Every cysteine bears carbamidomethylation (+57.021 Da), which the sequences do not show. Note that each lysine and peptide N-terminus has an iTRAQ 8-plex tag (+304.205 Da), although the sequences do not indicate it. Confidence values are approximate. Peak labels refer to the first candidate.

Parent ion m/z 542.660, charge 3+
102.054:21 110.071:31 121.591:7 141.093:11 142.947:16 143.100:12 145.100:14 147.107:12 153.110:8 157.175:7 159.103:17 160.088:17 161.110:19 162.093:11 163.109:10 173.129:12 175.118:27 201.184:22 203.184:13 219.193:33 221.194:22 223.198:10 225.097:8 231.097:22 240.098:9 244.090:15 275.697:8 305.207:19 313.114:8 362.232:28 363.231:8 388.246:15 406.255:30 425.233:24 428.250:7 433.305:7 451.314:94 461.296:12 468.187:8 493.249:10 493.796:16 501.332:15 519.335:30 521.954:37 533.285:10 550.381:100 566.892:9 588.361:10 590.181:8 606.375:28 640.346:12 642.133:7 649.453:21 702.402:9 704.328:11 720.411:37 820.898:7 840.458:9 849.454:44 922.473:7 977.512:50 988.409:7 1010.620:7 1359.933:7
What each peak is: Imm-E 102.054, internal NE 244.090, y2^2 275.697, cleaved tag 305.207, b1 406.255, y1-H2O 433.305, y1 451.314, b2-H2O 501.332, b2 519.335, y2 550.381, b3-H2O 588.361, b3 606.375, y3 649.453, b4-H2O 702.402, b4 720.411, b5 849.454, b6 977.512
Best candidate: TLSNEQVVK (high, 99%)
Modified residues: only the fixed ones
Molecular formula: C57[13C]14H124N18[15N]2O22
Monoisotopic mass: 1624.9609 Da
Matched intensity: 46%
Cleavages seen: 8 of 8
Order taken from the database: none

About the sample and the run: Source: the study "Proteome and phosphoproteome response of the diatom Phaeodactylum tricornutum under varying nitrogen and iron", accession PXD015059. Taxon: Phaeodactylum tricornutum. Sample conditions: material: cells; fraction: fraction 2. Tandem mass spectra were obtained on LTQ Orbitrap Velos.